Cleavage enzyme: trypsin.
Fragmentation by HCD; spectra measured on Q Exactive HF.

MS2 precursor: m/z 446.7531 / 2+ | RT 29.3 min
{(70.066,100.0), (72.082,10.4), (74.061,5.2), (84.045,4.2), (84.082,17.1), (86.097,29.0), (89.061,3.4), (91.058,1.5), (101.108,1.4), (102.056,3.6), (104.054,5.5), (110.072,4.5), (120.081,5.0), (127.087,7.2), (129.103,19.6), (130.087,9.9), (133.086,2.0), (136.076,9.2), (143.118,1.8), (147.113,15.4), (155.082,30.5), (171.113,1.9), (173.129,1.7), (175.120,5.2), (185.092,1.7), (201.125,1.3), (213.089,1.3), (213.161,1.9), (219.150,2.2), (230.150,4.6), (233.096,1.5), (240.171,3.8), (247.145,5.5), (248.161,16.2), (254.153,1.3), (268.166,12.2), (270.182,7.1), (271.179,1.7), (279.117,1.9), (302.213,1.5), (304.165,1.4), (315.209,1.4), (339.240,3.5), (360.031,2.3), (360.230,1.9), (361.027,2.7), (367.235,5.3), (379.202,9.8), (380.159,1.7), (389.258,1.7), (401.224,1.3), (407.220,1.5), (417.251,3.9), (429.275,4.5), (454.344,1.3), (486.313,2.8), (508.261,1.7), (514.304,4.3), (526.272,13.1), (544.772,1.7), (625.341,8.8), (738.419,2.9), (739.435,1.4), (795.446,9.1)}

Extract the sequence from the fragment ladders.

The 2+ precursor ion, m/z 446.7531, has neutral mass 891.492 Da.

y ladder (C-terminus first), start = water + proton (19.018):
y1 147.113: +128.095 = K
y2 248.161: +101.048 = T
y3 379.202: +131.041 = M
y4 526.272: +147.070 = F
y5 625.341: +99.069 = V
y6 738.419: +113.078 = L/I
y7 795.446: +57.027 = G
Last y ion to whole peptide (MH+): 97.05 = P

Starting from a proton (1.007), the b series reads from the N-terminus:
b2 155.082: +154.075 = possibly G + P
b3 268.166: +113.084 = L/I
b4 367.235: +99.069 = V
b5 514.304: +147.069 = F
Last b ion to whole peptide (MH+, less water): 360.18 = a stretch of undetermined residues

The peptide matched here is PGIVFMTK; its mass is calculated as 891.489 Da. Note that the steps do not separate L from I.

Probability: 99%
Annotated peaks: y1 +K (147.11), y2 +T (248.16), y3 +M (379.20), y4 +F (526.27), y5 +V (625.34), y6 +I (738.42), y7 +G (795.45), b2 +PG (155.08), b3 +I (268.17), b4 +V (367.24), b5 +F (514.30), y1-H2O (129.10), y1-NH3 (130.09), y2-H2O (230.15), y4-H2O (508.26), y5-H2O^2 (304.17), a2 (127.09), a3 (240.17), a4 (339.24), GI-CO internal (143.12), GI internal (171.11), IV internal (213.16), VF-CO internal (219.15), MT internal (233.10), VF internal (247.15), GIV internal (270.18), FM internal (279.12), IVF internal (360.23), GIVF internal (417.25), imm. P (70.07), imm. V (72.08), imm. T (74.06), imm. K-NH3 (84.08), imm. L/I (86.10), imm. K (101.11), imm. M (104.05), imm. F (120.08)